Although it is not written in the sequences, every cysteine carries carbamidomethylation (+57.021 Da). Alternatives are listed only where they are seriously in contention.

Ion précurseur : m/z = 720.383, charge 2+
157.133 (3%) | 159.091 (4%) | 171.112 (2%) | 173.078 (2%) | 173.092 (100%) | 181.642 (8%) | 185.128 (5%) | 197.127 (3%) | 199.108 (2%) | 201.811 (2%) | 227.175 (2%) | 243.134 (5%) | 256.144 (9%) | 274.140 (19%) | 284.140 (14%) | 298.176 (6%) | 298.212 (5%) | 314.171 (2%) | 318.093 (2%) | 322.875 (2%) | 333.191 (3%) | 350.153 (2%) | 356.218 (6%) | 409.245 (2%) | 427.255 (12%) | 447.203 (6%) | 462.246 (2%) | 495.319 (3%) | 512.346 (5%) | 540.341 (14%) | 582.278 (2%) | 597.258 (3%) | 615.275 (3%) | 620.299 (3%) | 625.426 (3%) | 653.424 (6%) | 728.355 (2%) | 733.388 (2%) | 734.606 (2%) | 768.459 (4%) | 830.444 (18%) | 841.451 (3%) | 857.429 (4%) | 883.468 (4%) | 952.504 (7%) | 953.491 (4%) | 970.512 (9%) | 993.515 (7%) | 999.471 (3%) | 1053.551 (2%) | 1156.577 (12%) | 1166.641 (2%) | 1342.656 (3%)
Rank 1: ALLELLDDSPVTPG (0.99)
PTMs: none
Intensity explained: 63%
Bond coverage: 10 of 13
Neutral mass: 1438.751 Da
Peptide ends: one end was not made by the enzyme
Ion assignments:
  173.09 y2
  274.14 y3
  185.13 b2
  298.21 b3
  427.26 b4
  540.34 b5
  653.42 b6
  768.46 b7
  883.47 b8
  970.51 b9
  1166.64 b11
  409.25 b4-H2O
  952.50 b9-H2O
  157.13 a2
  512.35 a5
  625.43 a6
  171.11 internal TP-CO
  197.13 internal PV
  199.11 internal TP
  227.18 internal LL
  243.13 internal LE
  298.18 internal PVT
  318.09 internal DDS
  356.22 internal LLE

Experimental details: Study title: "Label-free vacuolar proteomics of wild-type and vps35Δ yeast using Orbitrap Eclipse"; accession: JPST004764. The sample originates from Saccharomyces cerevisiae. The sample: strain: BY4741; material: isolated vacuoles; genotype: wild type; time: stationary phase. Protease: trypsin. Note that the data were acquired on Orbitrap Eclipse with HCD fragmentation.